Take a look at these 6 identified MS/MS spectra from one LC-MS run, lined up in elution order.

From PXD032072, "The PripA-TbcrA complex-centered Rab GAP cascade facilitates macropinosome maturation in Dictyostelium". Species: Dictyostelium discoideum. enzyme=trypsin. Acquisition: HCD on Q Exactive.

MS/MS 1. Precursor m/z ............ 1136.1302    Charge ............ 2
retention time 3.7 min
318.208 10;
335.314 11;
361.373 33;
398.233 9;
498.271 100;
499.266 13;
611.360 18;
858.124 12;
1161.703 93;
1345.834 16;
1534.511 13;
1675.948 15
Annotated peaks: 498.271 y4, 1161.703 y10, 611.360 y5, 1345.834 y12, 1675.948 y15
Putative peptide: ISFTFSNEALPNLLILPPER
Probability correct: 90%
Alternatives: none
Modifications: none | Monoisotopic mass: 2270.2311 Da | Backbone bonds with an ion: 5 of 19 | Taxon: Dictyostelium discoideum

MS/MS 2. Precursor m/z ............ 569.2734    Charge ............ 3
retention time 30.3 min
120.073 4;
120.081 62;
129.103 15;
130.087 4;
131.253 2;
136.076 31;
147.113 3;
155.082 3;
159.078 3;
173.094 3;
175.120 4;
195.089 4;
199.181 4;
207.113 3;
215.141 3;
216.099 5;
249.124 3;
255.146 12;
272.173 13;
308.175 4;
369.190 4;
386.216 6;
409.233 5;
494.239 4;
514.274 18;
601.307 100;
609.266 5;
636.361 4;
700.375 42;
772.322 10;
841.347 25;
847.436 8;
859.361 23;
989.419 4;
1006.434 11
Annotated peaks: 601.307 y5, 120.081 immonium F, 700.375 y6, 136.076 immonium Y, 841.347 b8-H2O, 859.361 b8, 514.274 y4, 272.173 y2, 255.146 y2-NH3, 1006.434 b9, 772.322 b7, 847.436 y7, 386.216 y3, 216.099 internal-SQ, 609.266 b6, 175.120 y1, 369.190 y3-NH3, 494.239 b5, 195.089 internal-GH, 308.175 b3
Putative peptide: LGHGEDYSFVSQNPR
Probability correct: 99%
Alternatives: none
Modifications: none | Monoisotopic mass: 1704.7856 Da | Backbone bonds with an ion: 11 of 14 | Taxon: Dictyostelium discoideum

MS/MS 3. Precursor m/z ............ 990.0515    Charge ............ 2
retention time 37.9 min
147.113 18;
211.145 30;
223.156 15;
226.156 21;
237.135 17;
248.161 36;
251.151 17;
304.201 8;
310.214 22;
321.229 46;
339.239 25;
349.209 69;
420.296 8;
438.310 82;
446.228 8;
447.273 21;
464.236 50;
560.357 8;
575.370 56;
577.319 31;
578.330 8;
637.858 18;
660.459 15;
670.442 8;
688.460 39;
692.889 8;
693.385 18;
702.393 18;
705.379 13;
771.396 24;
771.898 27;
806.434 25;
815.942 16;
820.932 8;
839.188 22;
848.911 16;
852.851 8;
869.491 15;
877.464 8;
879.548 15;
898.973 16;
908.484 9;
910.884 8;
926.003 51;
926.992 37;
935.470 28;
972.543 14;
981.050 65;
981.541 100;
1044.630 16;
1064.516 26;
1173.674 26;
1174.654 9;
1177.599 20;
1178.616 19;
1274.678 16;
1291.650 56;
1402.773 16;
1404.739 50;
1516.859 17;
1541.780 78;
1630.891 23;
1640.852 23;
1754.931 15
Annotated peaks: 981.541 precursor-NH3^2, 438.310 b4, 1541.780 y13, 349.209 y3, 981.050 precursor-H2O^2, 575.370 b5, 1291.650 y11, 926.003 y16^2, 464.236 y4, 1404.739 y12, 321.229 b3-H2O, 688.460 b6, 248.161 y2, 577.319 y5, 211.145 internal-PL, 935.470 y8, 771.898 y13^2 M+1, 1064.516 y9, 1173.674 b10, 806.434 y7, 339.239 b3, 771.396 y13^2, 1640.852 y14, 1630.891 b14, 310.214 internal-PLV, 226.156 b2, 447.273 internal-PLVH, 1177.599 y10, 147.113 y1, 693.385 b12-NH3^2, 637.858 b11^2, 237.135 internal-VH, 251.151 internal-HI, 1402.773 b12, 815.942 b14^2, 1044.630 b9, 660.459 a6, 223.156 internal-HI-CO, 705.379 y6, 908.484 b16-NH3^2, 420.296 b4-H2O, 820.932 y14^2, 670.442 b6-H2O, 560.357 internal-PLVHI, 692.889 b12-H2O^2, 877.464 y15^2, 578.330 b10-H2O^2, 446.228 y4-H2O
Putative peptide: KPLVHINLEETQLDTTK
Probability correct: 99%
Alternatives: none
Modifications: none | Monoisotopic mass: 1978.0735 Da | Backbone bonds with an ion: 16 of 16 | Taxon: Dictyostelium discoideum

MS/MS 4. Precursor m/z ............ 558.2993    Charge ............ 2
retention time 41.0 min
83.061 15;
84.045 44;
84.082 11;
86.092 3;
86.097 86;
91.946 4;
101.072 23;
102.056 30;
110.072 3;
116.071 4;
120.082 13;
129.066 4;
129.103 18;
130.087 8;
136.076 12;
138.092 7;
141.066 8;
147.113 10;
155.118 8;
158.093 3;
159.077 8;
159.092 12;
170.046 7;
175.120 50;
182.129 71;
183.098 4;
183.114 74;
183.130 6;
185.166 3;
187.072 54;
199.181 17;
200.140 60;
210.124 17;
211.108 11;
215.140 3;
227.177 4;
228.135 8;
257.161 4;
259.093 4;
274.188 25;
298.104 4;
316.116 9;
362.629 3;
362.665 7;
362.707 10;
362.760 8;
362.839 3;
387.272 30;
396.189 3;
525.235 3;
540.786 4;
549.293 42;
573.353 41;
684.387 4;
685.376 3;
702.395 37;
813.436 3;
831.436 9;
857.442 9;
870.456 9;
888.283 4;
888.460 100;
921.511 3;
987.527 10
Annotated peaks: 888.460 y7, 86.097 immonium L/I, 200.140 a2, 187.072 internal-GE, 175.120 y1, 84.045 immonium E-H2O, 549.293 precursor-H2O^2, 573.353 y4, 702.395 y5, 387.272 y3, 102.056 immonium E, 274.188 y2, 101.072 a1, 210.124 b2-H2O, 159.092 immonium W, 211.108 b2-NH3, 987.527 y8, 870.456 y7-H2O, 831.436 y6, 316.116 internal-GEE, 228.135 b2, 159.077 internal-GE-CO, 259.093 internal-EE, 298.104 internal-GEE-H2O, 257.161 a3, 684.387 y5-H2O, 525.235 b5-H2O, 158.093 y1-NH3, 396.189 b4-H2O, 685.376 y5-NH3
Putative peptide: QVGEEWLVR
Probability correct: 99%
Alternatives: none
Modifications: none | Monoisotopic mass: 1114.5771 Da | Backbone bonds with an ion: 8 of 8 | Taxon: Dictyostelium discoideum

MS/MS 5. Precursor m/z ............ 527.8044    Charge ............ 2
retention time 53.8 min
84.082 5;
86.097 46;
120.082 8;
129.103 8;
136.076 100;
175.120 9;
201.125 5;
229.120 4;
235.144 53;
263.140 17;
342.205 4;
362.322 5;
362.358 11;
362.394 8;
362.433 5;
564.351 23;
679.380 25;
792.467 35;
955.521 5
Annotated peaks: 136.076 immonium Y, 235.144 a2, 86.097 immonium L/I, 792.467 y6, 679.380 y5, 564.351 y4, 263.140 b2, 175.120 y1, 955.521 y7, 201.125 internal-LD-CO, 342.205 internal-LDL, 229.120 internal-LD
Putative peptide: VYLDLLYR
Probability correct: 99%
Alternatives: none
Modifications: none | Monoisotopic mass: 1053.5859 Da | Backbone bonds with an ion: 5 of 7 | Taxon: Dictyostelium discoideum

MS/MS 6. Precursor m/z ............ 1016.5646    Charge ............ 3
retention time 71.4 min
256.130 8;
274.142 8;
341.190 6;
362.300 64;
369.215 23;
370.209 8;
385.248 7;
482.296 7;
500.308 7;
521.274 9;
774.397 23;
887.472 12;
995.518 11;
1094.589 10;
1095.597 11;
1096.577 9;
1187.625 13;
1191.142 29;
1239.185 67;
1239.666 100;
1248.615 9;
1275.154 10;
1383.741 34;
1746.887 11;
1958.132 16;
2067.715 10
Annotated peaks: 1239.185 y23^2, 1383.741 y13, 774.397 y7, 369.215 b4-H2O, 1187.625 y11, 887.472 y8, 1746.887 y16, 521.274 internal-PPPTQ, 256.130 b3-H2O, 274.142 b3, 500.308 b5, 482.296 b5-H2O, 385.248 internal-SLLA, 341.190 y3
Putative peptide: SVSLLAPPPTQPLTYVPVSNVIGNYVGHK
Probability correct: 90%
Alternatives: none
Modifications: none | Monoisotopic mass: 3046.6492 Da | Backbone bonds with an ion: 9 of 28 | Taxon: Dictyostelium discoideum